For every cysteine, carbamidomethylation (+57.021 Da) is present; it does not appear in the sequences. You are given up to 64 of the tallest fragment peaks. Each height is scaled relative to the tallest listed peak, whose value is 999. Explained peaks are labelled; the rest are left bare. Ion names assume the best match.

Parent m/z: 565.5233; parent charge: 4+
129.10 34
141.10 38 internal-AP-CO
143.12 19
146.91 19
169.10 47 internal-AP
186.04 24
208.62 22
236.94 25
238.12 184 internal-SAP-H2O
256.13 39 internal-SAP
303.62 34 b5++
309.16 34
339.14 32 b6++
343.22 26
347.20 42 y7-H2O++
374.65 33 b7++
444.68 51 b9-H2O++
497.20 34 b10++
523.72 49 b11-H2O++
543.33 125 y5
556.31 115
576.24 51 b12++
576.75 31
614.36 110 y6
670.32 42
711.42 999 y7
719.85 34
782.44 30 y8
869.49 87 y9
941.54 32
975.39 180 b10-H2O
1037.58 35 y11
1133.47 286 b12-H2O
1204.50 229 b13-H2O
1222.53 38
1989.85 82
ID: SHEHDAASASASAPASAPASAPLR [0.90]
PTMs: none | Molecular formula: C93H147N31O35 | Precursor mass error: -1.5 ppm | Explained intensity: 82% | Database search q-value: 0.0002 | Order not fixed by the main ion series: S1-D5, S8-S10, A11-S12, P14-A15, S20-R24

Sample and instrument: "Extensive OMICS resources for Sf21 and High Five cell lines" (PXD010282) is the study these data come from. Species listed for the study: Spodoptera frugiperda and Trichoplusia ni. Protease used: trypsin. Fragment m/z values are singly charged equivalents where a charge could be assigned, and as recorded otherwise.